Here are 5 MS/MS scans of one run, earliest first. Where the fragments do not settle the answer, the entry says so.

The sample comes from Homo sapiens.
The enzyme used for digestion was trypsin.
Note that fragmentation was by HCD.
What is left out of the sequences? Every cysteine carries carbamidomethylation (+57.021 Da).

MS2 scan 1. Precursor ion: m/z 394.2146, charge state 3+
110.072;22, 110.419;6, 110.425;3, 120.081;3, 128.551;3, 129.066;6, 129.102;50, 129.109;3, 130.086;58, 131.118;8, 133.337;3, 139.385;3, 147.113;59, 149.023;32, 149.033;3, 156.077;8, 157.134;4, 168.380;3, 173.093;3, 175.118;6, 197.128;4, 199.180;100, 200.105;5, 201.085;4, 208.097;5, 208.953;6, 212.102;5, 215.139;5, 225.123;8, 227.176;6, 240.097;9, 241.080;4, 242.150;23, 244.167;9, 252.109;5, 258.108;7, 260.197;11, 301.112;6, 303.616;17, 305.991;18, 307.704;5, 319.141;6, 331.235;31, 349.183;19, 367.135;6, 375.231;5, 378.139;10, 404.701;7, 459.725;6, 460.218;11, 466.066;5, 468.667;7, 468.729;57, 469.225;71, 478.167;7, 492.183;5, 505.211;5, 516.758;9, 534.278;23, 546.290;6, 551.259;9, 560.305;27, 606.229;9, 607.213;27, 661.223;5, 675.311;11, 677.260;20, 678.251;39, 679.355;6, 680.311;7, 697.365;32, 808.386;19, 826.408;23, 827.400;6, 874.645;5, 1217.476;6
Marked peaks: [(110.072, "H immonium"), (129.102, "y1-H2O"), (130.086, "y1-NH3"), (147.113, "y1"), (199.180, "a2"), (227.176, "b2"), (240.097, "int. QE-H2O"), (242.150, "int. LQ"), (252.109, "int. HN"), (258.108, "int. QE"), (260.197, "y2"), (331.235, "y3"), (349.183, "y6++"), (367.135, "int. HNN(+0.98)"), (404.701, "y7-H2O++"), (468.729, "y8-H2O++"), (469.225, "y8-NH3++"), (534.278, "y9++"), (560.305, "y5"), (697.365, "y6"), (826.408, "y7")]
Putative IDs:
- LLQEHNN(+0.98)ALK [0.50]
- LLQEHN(+0.98)NALK [0.50]
Same sequence; the site is what is uncertain.
Taxon: Homo sapiens; Observed mass: 1179.622 Da

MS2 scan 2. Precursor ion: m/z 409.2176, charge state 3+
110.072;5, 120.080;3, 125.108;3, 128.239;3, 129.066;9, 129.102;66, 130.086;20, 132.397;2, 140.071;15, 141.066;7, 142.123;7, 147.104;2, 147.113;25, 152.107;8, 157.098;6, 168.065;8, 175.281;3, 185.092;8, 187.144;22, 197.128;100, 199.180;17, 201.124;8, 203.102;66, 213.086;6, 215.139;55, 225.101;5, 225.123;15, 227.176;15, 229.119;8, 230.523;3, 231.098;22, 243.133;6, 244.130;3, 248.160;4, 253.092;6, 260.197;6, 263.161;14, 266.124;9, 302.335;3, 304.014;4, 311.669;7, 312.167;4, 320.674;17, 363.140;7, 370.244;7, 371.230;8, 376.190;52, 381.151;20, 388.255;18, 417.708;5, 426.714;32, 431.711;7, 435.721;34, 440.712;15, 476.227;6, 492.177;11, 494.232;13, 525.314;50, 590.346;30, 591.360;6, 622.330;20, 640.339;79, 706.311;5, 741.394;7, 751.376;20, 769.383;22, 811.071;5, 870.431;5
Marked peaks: [(110.072, "H immonium"), (129.102, "y1-H2O"), (130.086, "y1-NH3"), (147.113, "y1"), (199.180, "int. LL-CO"), (203.102, "int. TE-CO"), (213.086, "int. TE-H2O"), (215.139, "a2"), (225.123, "b2-H2O"), (227.176, "int. LL"), (231.098, "int. TE"), (243.133, "b2"), (253.092, "int. N(+0.98)H"), (260.197, "y2"), (263.161, "y4++"), (266.124, "int. HQ"), (320.674, "y5++"), (370.244, "y3-H2O"), (371.230, "y3-NH3"), (376.190, "y6-H2O++"), (381.151, "int. N(+0.98)HQ"), (388.255, "y3"), (426.714, "y7-H2O++"), (435.721, "y7++"), (494.232, "int. N(+0.98)HQL"), (525.314, "y4"), (640.339, "y5"), (751.376, "y6-H2O"), (769.383, "y6"), (870.431, "y7")]
Putative IDs:
- ELLTEN(+0.98)HQLK [0.99]
Formula: C53H88N14O19; Error: -3.3 ppm; Matched intensity: 66%; Taxon: Homo sapiens; Observed mass: 1224.631 Da

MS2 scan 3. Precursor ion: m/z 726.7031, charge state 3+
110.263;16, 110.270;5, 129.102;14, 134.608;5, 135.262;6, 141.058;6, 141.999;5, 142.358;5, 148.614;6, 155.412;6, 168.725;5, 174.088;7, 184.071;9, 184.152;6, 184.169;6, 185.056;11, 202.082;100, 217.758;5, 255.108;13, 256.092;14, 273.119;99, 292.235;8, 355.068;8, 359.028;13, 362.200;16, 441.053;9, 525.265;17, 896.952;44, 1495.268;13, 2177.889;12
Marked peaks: [(129.102, "y1-H2O"), (174.088, "a2"), (184.071, "b2-H2O"), (185.056, "b2-NH3"), (202.082, "b2"), (255.108, "b3-H2O"), (256.092, "b3-NH3"), (273.119, "b3"), (362.200, "y3"), (525.265, "y4"), (896.952, "y15++")]
Putative IDs:
- NSAIPSELN(+0.98)EKQELVYTNK [0.55]
- NSAIPSELNEKQ(+0.98)ELVYTNK [0.35]
Same sequence; the site is what is uncertain.
Taxon: Homo sapiens; Observed mass: 2177.087 Da

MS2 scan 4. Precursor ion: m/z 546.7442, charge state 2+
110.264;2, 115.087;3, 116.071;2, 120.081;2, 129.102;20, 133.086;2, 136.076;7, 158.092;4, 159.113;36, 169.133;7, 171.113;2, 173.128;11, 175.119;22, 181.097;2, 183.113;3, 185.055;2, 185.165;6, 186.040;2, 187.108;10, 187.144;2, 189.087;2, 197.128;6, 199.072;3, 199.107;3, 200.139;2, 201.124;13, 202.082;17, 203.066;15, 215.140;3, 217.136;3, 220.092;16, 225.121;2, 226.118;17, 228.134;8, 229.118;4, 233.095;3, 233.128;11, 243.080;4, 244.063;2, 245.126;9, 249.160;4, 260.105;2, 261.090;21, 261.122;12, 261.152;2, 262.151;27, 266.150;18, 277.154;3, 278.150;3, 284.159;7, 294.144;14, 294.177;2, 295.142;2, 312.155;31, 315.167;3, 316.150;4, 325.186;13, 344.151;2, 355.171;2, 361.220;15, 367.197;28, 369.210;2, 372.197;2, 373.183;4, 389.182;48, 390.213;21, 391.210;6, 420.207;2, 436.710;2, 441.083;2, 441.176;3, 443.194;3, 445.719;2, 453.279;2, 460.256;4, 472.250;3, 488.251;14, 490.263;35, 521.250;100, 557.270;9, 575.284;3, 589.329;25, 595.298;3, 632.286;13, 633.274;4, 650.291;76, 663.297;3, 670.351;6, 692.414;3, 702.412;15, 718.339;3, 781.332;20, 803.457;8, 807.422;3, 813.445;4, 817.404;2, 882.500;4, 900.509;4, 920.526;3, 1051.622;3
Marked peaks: [(158.092, "y1-NH3"), (175.119, "y1"), (199.072, "b2"), (245.126, "y2-NH3"), (262.151, "y2"), (284.159, "a3"), (294.144, "b3-H2O"), (312.155, "b3"), (372.197, "y3-H2O"), (373.183, "y3-NH3"), (390.213, "y3"), (443.194, "b4"), (521.250, "y4"), (632.286, "y5-H2O"), (650.291, "y5"), (781.332, "y6")]
Putative IDs:
- (-17.03)-QSLMEMQSR [0.99]
Formula: C43H73N13O16S2; Error: -0.1 ppm; Matched intensity: 36%; Taxon: Homo sapiens; Observed mass: 1091.474 Da

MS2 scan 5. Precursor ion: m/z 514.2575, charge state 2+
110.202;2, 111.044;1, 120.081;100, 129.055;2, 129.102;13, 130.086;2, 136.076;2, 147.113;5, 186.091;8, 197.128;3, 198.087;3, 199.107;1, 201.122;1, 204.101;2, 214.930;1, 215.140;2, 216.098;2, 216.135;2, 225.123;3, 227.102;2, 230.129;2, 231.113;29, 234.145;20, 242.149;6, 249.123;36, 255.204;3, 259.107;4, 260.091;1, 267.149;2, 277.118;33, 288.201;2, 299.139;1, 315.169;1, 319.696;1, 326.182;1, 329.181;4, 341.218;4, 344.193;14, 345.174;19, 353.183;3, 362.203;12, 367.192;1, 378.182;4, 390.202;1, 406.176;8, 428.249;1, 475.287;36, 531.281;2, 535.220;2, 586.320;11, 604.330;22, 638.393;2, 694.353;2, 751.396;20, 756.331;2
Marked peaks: [(120.081, "F immonium"), (129.102, "y1-H2O"), (130.086, "y1-NH3"), (147.113, "y1"), (198.087, "int. QS-H2O"), (216.098, "int. QS"), (216.135, "y2-H2O"), (234.145, "y2"), (242.149, "int. IQ"), (249.123, "a2"), (259.107, "b2-H2O"), (260.091, "b2-NH3"), (277.118, "b2"), (329.181, "int. IQS"), (344.193, "y3-H2O"), (345.174, "y3-NH3"), (362.203, "y3"), (390.202, "int. FEI"), (406.176, "b3-H2O"), (475.287, "y4"), (535.220, "b4-H2O"), (586.320, "y5-H2O"), (604.330, "y5"), (751.396, "y6")]
Putative IDs:
- Q(+0.98)FFEIQSK [0.99]
Formula: C48H70N10O15; Error: -1.7 ppm; Matched intensity: 80%; Taxon: Homo sapiens; Observed mass: 1026.500 Da